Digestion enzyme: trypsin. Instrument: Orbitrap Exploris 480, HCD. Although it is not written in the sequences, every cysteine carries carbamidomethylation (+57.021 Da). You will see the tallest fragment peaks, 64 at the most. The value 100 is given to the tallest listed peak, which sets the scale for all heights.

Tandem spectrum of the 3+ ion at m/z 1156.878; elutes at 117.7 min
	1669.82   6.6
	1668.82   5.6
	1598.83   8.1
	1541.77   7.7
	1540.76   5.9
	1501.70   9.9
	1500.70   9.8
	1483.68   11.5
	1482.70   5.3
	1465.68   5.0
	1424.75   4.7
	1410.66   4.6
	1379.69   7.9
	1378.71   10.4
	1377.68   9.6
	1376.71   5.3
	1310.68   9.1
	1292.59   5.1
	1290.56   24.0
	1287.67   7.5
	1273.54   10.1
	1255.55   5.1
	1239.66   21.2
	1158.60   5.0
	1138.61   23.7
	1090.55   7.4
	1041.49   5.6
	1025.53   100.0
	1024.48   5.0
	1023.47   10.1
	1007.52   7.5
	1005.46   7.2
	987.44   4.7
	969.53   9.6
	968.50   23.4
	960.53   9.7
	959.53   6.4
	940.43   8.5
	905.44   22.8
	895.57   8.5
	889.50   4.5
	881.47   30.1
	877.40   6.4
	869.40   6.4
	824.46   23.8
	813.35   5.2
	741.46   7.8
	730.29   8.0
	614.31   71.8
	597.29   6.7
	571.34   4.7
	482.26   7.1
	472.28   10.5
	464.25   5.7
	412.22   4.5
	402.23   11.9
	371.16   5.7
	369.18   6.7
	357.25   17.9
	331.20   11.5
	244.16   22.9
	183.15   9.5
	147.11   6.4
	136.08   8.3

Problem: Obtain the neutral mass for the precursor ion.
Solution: Taking the proton mass 1.00728 off the m/z and then multiplying by 3 gives 3467.612 Da.

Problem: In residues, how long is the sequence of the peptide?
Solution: It contains 35 residues.

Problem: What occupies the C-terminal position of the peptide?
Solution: K (lysine).

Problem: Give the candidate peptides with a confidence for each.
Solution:
- ELGSIDFDQNGNPIGGSVDENATIGSGPIPDASPK (90%)

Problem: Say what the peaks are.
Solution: 147.11 y1, 244.16 y2, 331.20 y3, 369.18 b4-H2O, 371.16 internal PDAS, 402.23 y4, 412.22 internal PIGGS, 482.26 b5-H2O, 597.29 b6-H2O, 614.31 y6, 824.46 y8, 877.40 b8, 881.47 y9, 968.50 y10, 987.44 b9-H2O, 1005.46 b9, 1007.52 y11-H2O, 1025.53 y11, 1138.61 y12, 1239.66 y13, 1273.54 b12-NH3, 1290.56 b12, 1310.68 y14, 1424.75 y15, 1482.70 b14-H2O, 1483.68 b14-NH3, 1500.70 b14, 1501.70 b14 iso1, 1668.82 y17, 1669.82 y17 iso1

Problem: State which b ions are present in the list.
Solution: b8, b9, b12 and b14.

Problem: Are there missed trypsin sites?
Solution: None present.

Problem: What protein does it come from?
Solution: Cell division coordinator CpoB (cpoB, Q1MC74, Rhizobium johnstonii), residues 159 to 193.